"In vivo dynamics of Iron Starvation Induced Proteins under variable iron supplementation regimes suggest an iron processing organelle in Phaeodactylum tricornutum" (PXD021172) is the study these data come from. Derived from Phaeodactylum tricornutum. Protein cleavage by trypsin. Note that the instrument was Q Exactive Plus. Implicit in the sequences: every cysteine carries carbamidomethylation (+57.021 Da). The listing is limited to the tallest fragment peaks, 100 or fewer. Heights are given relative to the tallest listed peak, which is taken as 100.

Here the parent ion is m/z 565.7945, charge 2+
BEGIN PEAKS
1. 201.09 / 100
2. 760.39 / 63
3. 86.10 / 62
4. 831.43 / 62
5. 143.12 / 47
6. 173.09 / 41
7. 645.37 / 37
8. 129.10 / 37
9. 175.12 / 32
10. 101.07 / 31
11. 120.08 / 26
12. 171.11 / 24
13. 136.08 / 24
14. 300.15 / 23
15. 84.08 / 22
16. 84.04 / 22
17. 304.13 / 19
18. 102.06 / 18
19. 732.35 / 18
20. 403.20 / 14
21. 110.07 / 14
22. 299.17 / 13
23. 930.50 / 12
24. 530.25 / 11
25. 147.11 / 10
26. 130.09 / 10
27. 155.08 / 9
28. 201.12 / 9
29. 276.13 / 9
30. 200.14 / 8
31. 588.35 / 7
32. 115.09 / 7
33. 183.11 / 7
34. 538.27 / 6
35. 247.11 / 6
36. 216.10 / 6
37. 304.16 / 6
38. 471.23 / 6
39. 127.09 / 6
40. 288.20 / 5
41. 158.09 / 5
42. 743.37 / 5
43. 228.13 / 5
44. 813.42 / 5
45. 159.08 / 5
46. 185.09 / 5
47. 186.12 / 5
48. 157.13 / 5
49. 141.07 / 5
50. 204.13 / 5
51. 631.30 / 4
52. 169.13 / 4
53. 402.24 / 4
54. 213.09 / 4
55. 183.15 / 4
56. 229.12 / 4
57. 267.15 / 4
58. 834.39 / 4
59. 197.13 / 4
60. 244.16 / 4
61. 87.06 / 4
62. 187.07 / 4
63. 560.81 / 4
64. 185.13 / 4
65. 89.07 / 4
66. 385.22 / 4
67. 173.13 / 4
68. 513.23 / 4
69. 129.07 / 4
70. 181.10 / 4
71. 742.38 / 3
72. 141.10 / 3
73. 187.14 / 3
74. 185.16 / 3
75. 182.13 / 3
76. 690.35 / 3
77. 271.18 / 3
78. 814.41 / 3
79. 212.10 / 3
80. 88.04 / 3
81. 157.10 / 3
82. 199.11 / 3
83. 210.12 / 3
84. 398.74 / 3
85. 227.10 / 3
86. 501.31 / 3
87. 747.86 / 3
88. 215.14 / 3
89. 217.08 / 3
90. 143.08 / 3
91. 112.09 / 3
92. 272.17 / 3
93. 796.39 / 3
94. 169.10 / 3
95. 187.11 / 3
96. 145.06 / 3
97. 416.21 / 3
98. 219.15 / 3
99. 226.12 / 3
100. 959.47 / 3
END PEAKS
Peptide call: AEVAN[+0.9840]GSVNIR [0.99]
Modifications: deamidation on N5
Formula: C46H79N15O18
Calculated monoisotopic mass: 1129.5728 Da
Precursor mass error: +1.5 ppm
Share of listed intensity explained: 58%
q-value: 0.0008
Source protein: threonine--tRNA ligase (PTTT1_LOCUS45069, A0A8J9SDB7)
Peak identities: 84.04 = E-H2O immonium, 86.10 = L/I immonium, 87.06 = N immonium, 102.06 = E immonium, 112.09 = R-NH3 immonium, 143.12 = VA-CO internal, 145.06 = GS internal, 158.09 = y1-NH3, 159.08 = AN[+0.9840]-CO internal, 169.10 = SV-H2O internal, 171.11 = VA internal, 173.09 = a2, 175.12 = y1, 187.07 = AN[+0.9840] internal, 187.11 = SV internal, 200.14 = NI-CO internal, 201.09 = b2, 201.12 = EV-CO internal, 228.13 = NI internal, 229.12 = EV internal, 271.18 = y2-NH3, 288.20 = y2, 300.15 = b3, 385.22 = y3-NH3, 402.24 = y3, 416.21 = y8²⁺, 501.31 = y4, 588.35 = y5, 645.37 = y6, 742.38 = y7-H2O, 743.37 = y7-NH3, 760.39 = y7, 813.42 = y8-H2O, 814.41 = y8-NH3, 831.43 = y8, 930.50 = y9